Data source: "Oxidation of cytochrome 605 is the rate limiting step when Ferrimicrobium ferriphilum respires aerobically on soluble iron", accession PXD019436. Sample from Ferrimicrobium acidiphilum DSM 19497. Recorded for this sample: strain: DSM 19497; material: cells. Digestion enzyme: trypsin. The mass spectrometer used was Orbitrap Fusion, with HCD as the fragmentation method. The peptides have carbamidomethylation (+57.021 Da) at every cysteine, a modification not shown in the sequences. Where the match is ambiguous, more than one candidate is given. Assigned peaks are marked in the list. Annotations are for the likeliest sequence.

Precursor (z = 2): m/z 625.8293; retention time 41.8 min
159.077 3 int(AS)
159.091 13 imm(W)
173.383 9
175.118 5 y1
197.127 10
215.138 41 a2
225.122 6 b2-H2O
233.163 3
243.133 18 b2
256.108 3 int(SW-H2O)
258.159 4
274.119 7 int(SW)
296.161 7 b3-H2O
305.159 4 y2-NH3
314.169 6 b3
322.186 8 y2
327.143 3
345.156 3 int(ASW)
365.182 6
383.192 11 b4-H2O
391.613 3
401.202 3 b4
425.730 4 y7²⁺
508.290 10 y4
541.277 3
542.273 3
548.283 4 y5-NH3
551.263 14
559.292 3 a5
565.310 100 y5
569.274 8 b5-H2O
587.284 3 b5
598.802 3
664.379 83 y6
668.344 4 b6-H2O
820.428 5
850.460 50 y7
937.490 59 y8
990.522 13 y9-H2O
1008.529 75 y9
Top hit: ELASWVGSVFR, probability 0.99
Chemical formula: C58H87N15O16
Matched intensity: 89%
Backbone bonds with an ion: 8 of 10
From protein: SEC-C motif protein (FEAC_18260, A0A0D8FU32)
Taxon: Ferrimicrobium acidiphilum
Order taken from the database: E1-L2, S8-V9